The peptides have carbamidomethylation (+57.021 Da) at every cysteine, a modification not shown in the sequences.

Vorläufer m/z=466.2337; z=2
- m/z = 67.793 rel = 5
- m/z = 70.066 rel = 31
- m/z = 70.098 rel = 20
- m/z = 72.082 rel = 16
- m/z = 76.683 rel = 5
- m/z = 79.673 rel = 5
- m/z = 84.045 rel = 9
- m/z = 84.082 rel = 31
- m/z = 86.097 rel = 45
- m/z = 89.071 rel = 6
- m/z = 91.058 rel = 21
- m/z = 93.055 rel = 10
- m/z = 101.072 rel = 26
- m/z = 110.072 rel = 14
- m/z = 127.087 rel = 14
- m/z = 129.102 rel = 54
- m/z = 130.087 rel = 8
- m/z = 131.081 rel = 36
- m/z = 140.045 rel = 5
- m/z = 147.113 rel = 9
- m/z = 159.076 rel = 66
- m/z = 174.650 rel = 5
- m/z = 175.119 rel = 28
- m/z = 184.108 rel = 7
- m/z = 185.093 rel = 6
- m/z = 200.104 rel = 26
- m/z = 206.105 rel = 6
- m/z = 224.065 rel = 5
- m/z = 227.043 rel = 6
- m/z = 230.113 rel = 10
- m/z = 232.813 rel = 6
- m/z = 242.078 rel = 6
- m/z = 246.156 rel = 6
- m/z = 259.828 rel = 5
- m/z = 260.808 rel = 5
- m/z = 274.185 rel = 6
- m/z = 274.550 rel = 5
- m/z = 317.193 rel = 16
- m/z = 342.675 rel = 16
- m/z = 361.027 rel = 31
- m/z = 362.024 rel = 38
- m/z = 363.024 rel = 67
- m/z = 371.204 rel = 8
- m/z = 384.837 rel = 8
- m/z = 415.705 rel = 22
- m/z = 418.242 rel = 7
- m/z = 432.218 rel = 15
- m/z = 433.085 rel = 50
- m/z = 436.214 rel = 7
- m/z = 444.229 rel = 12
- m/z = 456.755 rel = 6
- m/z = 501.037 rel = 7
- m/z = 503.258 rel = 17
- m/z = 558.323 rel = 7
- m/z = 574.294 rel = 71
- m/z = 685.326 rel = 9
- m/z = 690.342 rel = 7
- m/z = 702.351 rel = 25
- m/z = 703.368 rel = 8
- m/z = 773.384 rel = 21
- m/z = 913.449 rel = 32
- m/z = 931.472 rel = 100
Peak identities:
84.045 → imm(Q-NH3)
101.072 → imm(Q)
131.081 → a2
159.076 → b2
175.119 → y1
230.113 → b3
246.156 → y2
317.193 → y3
342.675 → y7-H2O(2+)
432.218 → y4
503.258 → y5
574.294 → y6
685.326 → y7-NH3
702.351 → y7
773.384 → y8
Best candidate: SAAQAADAAR
Certainty: very strong, 99%
Mods: none
Monoisotopic mass: 930.4519 Da
Intensity explained: 31%
Backbone bonds with an ion: 8 of 9
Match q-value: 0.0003
Taxon: Pseudomonas aeruginosa
Precursor neutral mass: 930.453 Da
Stretches of unproven order: S1-A2

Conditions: The sample originates from Pseudomonas aeruginosa BWHPSA046. Recorded for this sample: strain: PAO1; material: total cell lysate; extract: streptavidin enrichment of desthiobiotin-clicked proteins. Peptides were generated by digestion with trypsin. Data acquired on Q Exactive Plus. The software merged each recognised isotope cluster into one peak at charge 1.